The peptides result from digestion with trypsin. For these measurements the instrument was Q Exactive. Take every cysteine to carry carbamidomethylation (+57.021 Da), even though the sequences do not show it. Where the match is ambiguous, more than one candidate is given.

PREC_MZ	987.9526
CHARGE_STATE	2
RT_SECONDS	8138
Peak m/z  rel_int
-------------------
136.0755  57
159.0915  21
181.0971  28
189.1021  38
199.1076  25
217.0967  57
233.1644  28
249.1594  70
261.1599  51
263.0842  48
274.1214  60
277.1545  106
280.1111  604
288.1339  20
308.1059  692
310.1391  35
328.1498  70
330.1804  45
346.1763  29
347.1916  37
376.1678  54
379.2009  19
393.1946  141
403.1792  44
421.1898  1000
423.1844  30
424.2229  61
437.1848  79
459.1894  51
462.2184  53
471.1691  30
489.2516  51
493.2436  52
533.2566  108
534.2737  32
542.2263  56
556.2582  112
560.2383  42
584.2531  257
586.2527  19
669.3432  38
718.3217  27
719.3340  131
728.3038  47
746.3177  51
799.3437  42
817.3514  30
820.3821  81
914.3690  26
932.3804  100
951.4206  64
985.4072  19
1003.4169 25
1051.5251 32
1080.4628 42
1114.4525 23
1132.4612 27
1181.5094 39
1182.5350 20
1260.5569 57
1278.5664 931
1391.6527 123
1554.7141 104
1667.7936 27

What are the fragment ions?
y3 at 347.1916; y4 at 462.2184; y5 at 533.2566; y6 at 719.3340; y7 at 820.3821; y8 at 951.4206; y9 at 1080.4628; y10 at 1181.5094; y11 at 1278.5664; y12 at 1391.6527; y13 at 1554.7141; y14 at 1667.7936; b2 at 308.1059; b3 at 421.1898; b4 at 584.2531; y11-H2O at 1260.5569; b3-H2O at 403.1792; a2 at 280.1111; a3 at 393.1946; a4 at 556.2582; internal-PT-H2O at 181.0971; internal-PT at 199.1076; internal-FI-CO at 233.1644; internal-IY-CO at 249.1594; internal-FI at 261.1599; internal-IY at 277.1545; internal-TW at 288.1339; internal-PTE-H2O at 310.1391; internal-PTE at 328.1498; internal-FIY at 424.2229; internal-PTEM at 459.1894; internal-PTEMT at 560.2383; internal-PTEMTW at 746.3177; imm Y at 136.0755; imm W at 159.0915

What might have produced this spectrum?
CFIYIPTEMTWADAEK
Reliability: 0.99

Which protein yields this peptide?
C-type lectin domain-containing protein (LOC127363565, A0A8P4G5D5), residues 55 to 70 (other genes whose proteins hold it: 1).

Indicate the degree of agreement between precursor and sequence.
Expected m/z 987.9524; deviation +0.2 ppm.

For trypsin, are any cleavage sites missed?
No.

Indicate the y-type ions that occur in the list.
y3, y4, y5, y6, y7, y8, y9, y10, y11, y12, y13 and y14.